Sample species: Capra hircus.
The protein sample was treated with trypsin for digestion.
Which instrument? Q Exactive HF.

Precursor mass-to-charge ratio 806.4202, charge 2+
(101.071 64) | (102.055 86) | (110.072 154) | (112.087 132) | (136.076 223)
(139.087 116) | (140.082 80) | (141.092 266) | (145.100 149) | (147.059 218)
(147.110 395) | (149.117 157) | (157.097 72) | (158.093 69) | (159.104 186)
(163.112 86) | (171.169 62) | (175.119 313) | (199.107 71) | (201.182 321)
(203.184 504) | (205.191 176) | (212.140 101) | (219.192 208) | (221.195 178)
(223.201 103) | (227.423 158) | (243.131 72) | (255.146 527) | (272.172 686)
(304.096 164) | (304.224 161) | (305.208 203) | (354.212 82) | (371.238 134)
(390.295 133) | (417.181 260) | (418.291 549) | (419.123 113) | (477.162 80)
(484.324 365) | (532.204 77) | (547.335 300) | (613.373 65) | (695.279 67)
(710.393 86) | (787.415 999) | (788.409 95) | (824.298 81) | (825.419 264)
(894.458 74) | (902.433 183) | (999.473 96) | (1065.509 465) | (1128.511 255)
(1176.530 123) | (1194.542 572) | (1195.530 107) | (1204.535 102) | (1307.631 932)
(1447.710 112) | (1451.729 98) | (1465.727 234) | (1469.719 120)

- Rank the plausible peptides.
  (itraq8)-IEYDC(pam)ELVPR, probability 0.90

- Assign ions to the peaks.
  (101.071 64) [unassigned] | (102.055 86) [immonium E] | (110.072 154) [unassigned] | (112.087 132) [immonium R-NH3] | (136.076 223) [immonium Y]
(139.087 116) [unassigned] | (140.082 80) [unassigned] | (141.092 266) [unassigned] | (145.100 149) [unassigned] | (147.059 218) [unassigned]
(147.110 395) [unassigned] | (149.117 157) [unassigned] | (157.097 72) [unassigned] | (158.093 69) [y1-NH3] | (159.104 186) [unassigned]
(163.112 86) [unassigned] | (171.169 62) [unassigned] | (175.119 313) [y1] | (199.107 71) [unassigned] | (201.182 321) [unassigned]
(203.184 504) [unassigned] | (205.191 176) [unassigned] | (212.140 101) [unassigned] | (219.192 208) [unassigned] | (221.195 178) [unassigned]
(223.201 103) [unassigned] | (227.423 158) [unassigned] | (243.131 72) [int(EL)] | (255.146 527) [y2-NH3] | (272.172 686) [y2]
(304.096 164) [int(C(pam)E)] | (304.224 161) [unassigned] | (305.208 203) [unassigned] | (354.212 82) [y3-NH3] | (371.238 134) [y3]
(390.295 133) [a1] | (417.181 260) [int(C(pam)EL)] | (418.291 549) [b1] | (419.123 113) [int(DC(pam)E)] | (477.162 80) [unassigned]
(484.324 365) [y4] | (532.204 77) [int(DC(pam)EL)] | (547.335 300) [b2] | (613.373 65) [y5] | (695.279 67) [unassigned]
(710.393 86) [b3] | (787.415 999) [y6] | (788.409 95) [unassigned] | (824.298 81) [unassigned] | (825.419 264) [b4]
(894.458 74) [unassigned] | (902.433 183) [y7] | (999.473 96) [b5] | (1065.509 465) [y8] | (1128.511 255) [b6]
(1176.530 123) [y9-H2O] | (1194.542 572) [y9] | (1195.530 107) [unassigned] | (1204.535 102) [unassigned] | (1307.631 932) [unassigned]
(1447.710 112) [unassigned] | (1451.729 98) [unassigned] | (1465.727 234) [unassigned] | (1469.719 120) [unassigned]

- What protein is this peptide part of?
  Protein RCC2 (A0A8C2QR30), residues 337 to 346; it is shared, with other genes numbering 2.

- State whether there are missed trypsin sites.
  None were missed.

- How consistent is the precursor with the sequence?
  The error is -1.4 ppm, given a calculated m/z of 806.4213.